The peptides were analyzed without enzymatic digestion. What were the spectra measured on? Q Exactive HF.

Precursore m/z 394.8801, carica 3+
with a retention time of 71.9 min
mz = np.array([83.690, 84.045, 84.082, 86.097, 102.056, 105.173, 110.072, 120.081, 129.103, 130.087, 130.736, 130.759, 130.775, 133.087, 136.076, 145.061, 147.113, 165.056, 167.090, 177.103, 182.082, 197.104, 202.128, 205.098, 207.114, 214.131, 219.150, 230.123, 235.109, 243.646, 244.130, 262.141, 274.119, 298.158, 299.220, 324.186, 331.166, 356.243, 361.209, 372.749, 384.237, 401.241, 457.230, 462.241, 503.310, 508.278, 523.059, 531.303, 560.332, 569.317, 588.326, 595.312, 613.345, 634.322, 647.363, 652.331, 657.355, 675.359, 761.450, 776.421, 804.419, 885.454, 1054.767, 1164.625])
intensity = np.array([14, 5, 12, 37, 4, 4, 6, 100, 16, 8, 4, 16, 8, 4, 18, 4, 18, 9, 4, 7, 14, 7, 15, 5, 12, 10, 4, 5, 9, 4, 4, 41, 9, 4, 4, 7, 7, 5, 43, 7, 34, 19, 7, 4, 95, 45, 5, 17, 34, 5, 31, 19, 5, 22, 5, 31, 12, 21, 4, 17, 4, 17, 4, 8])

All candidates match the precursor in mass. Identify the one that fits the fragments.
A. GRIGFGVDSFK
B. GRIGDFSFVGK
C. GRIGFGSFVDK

GRIGFGSFVDK, choice C.

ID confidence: very strong, 99%
Fragment annotation: 147.113 -> y1, 262.141 -> y2, 361.209 -> y3, 508.278 -> y4, 595.312 -> y5, 298.158 -> y5++, 652.331 -> y6, 214.131 -> b2, 384.237 -> b4, 531.303 -> b5, 588.326 -> b6, 675.359 -> b7, 129.103 -> y1-H2O, 130.087 -> y1-NH3, 244.130 -> y2-H2O, 634.322 -> y6-H2O, 197.104 -> b2-NH3, 657.355 -> b7-H2O, 804.419 -> b8-H2O, 299.220 -> a3, 356.243 -> a4, 503.310 -> a5, 560.332 -> a6, 647.363 -> a7, 145.061 -> internal GS, 177.103 -> internal GF-CO, 205.098 -> internal GF, 207.114 -> internal SF-CO, 235.109 -> internal SF, 84.082 -> imm(K-NH3), 86.097 -> imm(L/I), 120.081 -> imm(F)